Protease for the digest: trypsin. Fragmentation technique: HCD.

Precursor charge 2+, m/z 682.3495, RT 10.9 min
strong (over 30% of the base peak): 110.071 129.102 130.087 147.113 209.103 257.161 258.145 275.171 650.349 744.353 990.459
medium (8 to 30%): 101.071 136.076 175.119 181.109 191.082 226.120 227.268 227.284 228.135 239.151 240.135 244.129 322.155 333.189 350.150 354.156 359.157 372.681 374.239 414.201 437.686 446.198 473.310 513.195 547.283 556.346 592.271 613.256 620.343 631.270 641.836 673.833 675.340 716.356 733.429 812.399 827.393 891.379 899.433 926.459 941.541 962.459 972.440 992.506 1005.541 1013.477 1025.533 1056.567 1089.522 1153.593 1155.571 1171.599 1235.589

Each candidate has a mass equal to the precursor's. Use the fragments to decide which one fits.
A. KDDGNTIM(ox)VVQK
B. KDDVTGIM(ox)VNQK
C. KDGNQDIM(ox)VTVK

The answer is A, KDDGNTIM(ox)VVQK. Matched b and y ions by option: 16 for A, 7 for B and 3 for C.

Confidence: almost certain
Labelled peaks:
ion	m/z
imm Q	101.071
y1-18	129.102
y1-17	130.087
y1	147.113
b2-18	226.120
b2	244.129
y2-18	257.161
y2-17	258.145
y2	275.171
b3	359.157
b7^2+	372.681
y3	374.239
b8-17^2+	437.686
b8^2+	446.198
y4	473.310
b5-17	513.195
y5-64	556.346
b6-18	613.256
y5	620.343
b6	631.270
parent-64^2+	650.349
parent-17^2+	673.833
a7	716.356
y6	733.429
b7	744.353
b8-64	827.393
b9-64	926.459
y9-64	941.541
a9	962.459
b9-18	972.440
b9	990.459
y9	1005.541
b10-64	1025.533
y10-64	1056.567
b10	1089.522
b11-64	1153.593
y11-64	1171.599
y11	1235.589
Probable co-eluting peptide: YWNSHQVDSAR, charge 2, m/z 681.81; its peaks: y1 175.119, y3 333.189, b2 350.150, y5 547.283, y6 675.340, y7 812.399, y8 899.433, y9 1013.477